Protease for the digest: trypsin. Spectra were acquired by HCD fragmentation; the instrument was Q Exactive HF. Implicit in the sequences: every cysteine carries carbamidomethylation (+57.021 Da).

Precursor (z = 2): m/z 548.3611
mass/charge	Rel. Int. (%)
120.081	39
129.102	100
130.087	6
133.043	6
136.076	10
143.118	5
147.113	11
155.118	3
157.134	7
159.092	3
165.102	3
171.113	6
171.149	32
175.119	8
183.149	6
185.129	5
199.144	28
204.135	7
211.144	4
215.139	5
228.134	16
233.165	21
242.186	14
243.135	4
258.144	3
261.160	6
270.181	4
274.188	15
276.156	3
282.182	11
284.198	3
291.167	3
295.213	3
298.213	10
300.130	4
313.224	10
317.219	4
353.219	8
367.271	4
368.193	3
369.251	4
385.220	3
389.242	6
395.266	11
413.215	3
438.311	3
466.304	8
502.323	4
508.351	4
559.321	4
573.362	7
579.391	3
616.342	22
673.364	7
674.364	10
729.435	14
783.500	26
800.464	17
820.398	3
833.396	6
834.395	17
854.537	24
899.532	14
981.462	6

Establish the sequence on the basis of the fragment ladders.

Taking the precursor at m/z 548.3611 with its charge of 2+, we get a neutral mass of 1094.708 Da.

Start at 19.018 (water plus a proton) and follow the y series from the C-terminus:
y1 147.113: +128.095 = K
y2 276.156: +129.043 = E
y3 389.242: +113.086 = L/I
y4 502.323: +113.081 = L/I
y5 573.362: +71.039 = A
y7 783.500: +210.138 = a gap that could be L/I + P
y8 854.537: +71.037 = A
Spacing between the final y ion and MH+: 241.18 = a gap that could be K + L/I

Stepping through the b ions from the N-terminus, beginning from a proton (1.007):
b2 242.186: +241.179 = a gap that could be K + L/I
b3 313.224: +71.038 = A

That gives {241.179}A{210.138}ALLEK; these steps do not settle the rest. Read L as L or I.

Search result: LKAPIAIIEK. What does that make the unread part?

241.179: LK, 241.179 by calculation
210.138: PI, 210.137 by calculation
Calculated mass 1094.706 Da; observed 1094.708 Da.

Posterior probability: 99%
Matched peaks:
mz,ion
147.113,y1+
276.156,y2+
389.242,y3+
502.323,y4+
573.362,y5+
783.500,y7+
854.537,y8+
242.186,b2+
313.224,b3+
129.102,y1-H2O+
130.087,y1-NH3+
258.144,y2-H2O+
295.213,b3-H2O+
466.304,b9-H2O++